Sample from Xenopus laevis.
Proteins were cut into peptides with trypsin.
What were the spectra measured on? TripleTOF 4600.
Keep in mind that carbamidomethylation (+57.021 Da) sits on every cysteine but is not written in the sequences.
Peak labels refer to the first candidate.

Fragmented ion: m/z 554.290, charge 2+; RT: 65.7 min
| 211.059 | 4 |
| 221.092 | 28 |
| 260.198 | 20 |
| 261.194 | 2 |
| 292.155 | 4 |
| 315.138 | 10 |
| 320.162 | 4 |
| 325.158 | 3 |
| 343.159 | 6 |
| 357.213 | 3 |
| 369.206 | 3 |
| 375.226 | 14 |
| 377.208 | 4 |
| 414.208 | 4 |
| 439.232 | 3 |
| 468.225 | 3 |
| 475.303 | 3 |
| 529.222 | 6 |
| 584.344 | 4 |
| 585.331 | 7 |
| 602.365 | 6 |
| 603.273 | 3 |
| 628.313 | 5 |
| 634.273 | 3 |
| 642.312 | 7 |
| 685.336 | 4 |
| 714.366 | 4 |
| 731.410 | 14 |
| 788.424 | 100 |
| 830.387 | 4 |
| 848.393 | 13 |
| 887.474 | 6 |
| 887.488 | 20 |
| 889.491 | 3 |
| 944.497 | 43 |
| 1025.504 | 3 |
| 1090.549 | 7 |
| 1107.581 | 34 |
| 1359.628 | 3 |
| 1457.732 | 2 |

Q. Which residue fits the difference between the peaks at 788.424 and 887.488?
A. Gap 99.064: valine (V), residue mass 99.068.

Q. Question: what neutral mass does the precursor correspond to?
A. The calculation (m/z − 1.00728) × 2 returns 1106.565 Da.

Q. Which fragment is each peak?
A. 260.198 y2, 375.226 y3, 788.424 y7, 887.488 y8, 944.497 y9, 221.092 b2, 320.162 b3, 634.273 b6, 848.393 b8, 357.213 y3-H2O, 584.344 y5-H2O, 585.331 y5-NH3, 714.366 y6-NH3

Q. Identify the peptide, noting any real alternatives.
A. YGVGEQVDLK
Estimated probability: 0.99

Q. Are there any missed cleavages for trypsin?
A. There are none.

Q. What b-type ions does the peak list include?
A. b2, b3, b6 and b8.